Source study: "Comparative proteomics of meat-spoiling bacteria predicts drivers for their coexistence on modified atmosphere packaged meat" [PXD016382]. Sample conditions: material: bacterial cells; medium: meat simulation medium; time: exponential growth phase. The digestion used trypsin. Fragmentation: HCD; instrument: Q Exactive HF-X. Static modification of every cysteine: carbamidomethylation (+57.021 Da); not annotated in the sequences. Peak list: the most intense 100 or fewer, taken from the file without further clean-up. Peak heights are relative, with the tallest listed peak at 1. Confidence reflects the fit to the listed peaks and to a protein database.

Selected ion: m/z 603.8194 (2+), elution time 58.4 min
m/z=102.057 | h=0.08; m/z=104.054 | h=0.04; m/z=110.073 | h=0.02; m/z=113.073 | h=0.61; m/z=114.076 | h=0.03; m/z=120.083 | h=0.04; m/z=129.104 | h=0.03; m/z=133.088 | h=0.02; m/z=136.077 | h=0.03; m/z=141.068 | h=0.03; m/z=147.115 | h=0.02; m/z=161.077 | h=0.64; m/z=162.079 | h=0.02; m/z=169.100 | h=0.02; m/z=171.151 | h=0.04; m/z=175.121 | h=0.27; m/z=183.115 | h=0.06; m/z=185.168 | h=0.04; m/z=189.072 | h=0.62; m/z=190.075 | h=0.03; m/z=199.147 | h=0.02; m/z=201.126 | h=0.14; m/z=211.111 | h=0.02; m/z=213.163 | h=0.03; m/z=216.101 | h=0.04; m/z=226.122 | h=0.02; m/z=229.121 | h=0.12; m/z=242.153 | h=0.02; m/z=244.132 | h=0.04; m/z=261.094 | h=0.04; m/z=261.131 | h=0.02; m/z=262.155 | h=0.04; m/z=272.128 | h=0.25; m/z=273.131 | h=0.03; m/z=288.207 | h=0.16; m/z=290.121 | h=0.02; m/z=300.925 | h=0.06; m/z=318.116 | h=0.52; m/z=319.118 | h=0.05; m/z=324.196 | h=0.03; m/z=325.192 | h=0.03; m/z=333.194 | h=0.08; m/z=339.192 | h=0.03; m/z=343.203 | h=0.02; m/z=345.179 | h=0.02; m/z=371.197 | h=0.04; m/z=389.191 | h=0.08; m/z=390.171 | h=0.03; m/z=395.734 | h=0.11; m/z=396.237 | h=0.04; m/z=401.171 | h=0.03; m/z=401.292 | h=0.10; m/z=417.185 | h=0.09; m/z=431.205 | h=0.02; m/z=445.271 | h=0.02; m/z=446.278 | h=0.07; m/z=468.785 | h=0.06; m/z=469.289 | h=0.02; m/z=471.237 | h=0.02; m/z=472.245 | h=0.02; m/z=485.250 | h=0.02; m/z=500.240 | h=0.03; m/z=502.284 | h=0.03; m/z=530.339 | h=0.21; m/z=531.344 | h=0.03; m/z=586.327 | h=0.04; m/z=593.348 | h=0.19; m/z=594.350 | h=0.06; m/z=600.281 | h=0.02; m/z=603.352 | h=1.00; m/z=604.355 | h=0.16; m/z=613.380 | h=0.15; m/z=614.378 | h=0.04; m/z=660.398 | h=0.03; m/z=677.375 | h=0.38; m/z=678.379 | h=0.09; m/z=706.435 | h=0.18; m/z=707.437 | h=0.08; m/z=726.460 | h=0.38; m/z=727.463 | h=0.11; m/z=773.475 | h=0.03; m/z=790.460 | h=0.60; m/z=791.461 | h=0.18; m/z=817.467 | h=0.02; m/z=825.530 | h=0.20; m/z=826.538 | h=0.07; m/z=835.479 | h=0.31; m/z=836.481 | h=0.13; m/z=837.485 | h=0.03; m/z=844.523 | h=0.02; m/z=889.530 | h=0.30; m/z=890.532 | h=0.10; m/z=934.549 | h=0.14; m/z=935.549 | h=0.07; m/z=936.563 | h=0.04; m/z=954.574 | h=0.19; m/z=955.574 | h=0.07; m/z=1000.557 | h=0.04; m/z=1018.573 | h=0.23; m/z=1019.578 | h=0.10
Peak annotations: y1 at 175.121, y2 at 288.207, y3 at 401.292, y4 at 530.339, y5 at 677.375, y5 2+ at 339.192, y6 at 790.460, y6 2+ at 395.734, y7 at 889.530, y7 2+ at 445.271, y8 at 1018.573, b2 at 189.072, b3 at 318.116, b4 at 417.185, y5-CH4SO at 613.380, y6-CH4SO at 726.460, y7-CH4SO at 825.530, y8-CH4SO at 954.574, y8-H2O at 1000.557, a2 at 161.077, a3 at 290.121, a4 at 389.191, internal-VL-CO at 185.168, internal-EV-CO at 201.126, internal-EV-H2O at 211.111, internal-VL at 213.163, internal-EV at 229.121, internal-ME at 261.094, internal-LM(ox) at 261.131, imm. E at 102.057, imm. M at 104.054, a2 iso1 at 162.079, b2 iso1 at 190.075, b3 iso1 at 319.118, y6 2+ iso1 at 396.237, y4 iso1 at 531.344, y5-CH4SO iso1 at 614.378, y5 iso1 at 678.379, y6-CH4SO iso1 at 727.463, y6 iso1 at 791.461, y7-CH4SO iso1 at 826.538, y7 iso1 at 890.532, y8-CH4SO iso1 at 955.574, y8 iso1 at 1019.578
First choice: GMEVLM(ox)ELIR
Probability correct: 90%
Share of listed intensity explained: 60% | Backbone bonds with an ion: 8 of 9 | Neutral mass: 1205.624 Da | Order not fixed by the main ion series: G1-M2